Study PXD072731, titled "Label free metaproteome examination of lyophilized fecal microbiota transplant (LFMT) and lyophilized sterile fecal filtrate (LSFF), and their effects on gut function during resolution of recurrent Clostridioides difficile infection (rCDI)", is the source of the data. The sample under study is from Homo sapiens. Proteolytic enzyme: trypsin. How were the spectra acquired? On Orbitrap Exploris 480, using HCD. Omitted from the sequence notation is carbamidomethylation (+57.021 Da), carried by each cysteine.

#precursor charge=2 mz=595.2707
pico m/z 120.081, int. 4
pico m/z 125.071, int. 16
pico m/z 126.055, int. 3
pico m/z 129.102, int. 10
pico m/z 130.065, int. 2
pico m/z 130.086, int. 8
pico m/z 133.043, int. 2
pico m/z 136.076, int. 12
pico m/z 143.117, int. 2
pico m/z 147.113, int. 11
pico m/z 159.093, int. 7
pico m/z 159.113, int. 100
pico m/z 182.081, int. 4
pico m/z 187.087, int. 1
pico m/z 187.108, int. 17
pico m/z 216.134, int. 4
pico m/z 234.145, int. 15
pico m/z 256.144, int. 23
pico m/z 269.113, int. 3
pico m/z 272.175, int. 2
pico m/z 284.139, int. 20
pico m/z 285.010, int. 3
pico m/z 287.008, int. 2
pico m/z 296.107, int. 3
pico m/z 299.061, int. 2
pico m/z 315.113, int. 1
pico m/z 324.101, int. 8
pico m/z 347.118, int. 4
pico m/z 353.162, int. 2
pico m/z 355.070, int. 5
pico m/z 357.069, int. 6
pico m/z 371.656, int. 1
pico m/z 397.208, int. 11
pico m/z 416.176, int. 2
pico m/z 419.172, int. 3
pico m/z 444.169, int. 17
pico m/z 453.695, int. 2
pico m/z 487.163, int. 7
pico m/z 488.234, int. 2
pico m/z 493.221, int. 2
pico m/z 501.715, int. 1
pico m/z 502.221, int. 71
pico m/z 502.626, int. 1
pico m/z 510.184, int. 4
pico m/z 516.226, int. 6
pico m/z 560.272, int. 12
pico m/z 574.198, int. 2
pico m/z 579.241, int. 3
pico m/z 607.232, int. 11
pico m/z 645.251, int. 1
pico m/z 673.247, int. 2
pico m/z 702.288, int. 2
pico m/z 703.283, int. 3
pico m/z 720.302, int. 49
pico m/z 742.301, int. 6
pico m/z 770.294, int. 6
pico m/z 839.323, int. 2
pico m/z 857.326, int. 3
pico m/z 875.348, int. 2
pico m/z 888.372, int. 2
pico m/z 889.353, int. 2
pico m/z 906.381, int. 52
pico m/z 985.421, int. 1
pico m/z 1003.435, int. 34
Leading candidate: SVPWCYYSK
Conf.: 99%
Alternatives: none
Formula: C56H76N12O15S | Theoretical neutral mass: 1188.5274 Da | Mass error: -0.4 ppm | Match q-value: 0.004 | Organism: Homo sapiens | Precursor neutral mass: 1188.527 Da | Termini: one end was not made by the enzyme | Residues whose order the peaks leave open: S1-V2
Fragment assignments:
159.11 → a2+
502.22 → y7++
906.38 → y6+
720.30 → y5+
1003.44 → y7+
256.14 → int(PW-CO)
284.14 → int(PW)
187.11 → b2+
444.17 → int(PWC)
234.15 → y2+
560.27 → y4+
136.08 → Y immonium
607.23 → int(PWCY)
147.11 → y1+
397.21 → y3+
129.10 → y1-H2O+
324.10 → int(CY)
130.09 → y1-NH3+
159.09 → W immonium
487.16 → int(CYY)
770.29 → int(PWCYY)
216.13 → y2-H2O+
347.12 → int(WC)
510.18 → int(WCY)
296.11 → int(CY-CO)
703.28 → y5-NH3+
857.33 → int(PWCYYS)
889.35 → y6-NH3+
702.29 → y5-H2O+
133.04 → C(cam) immonium
673.25 → int(WCYY)
888.37 → y6-H2O+
493.22 → y7-H2O++
574.20 → int(CYYS)
453.70 → y6++
985.42 → y7-H2O+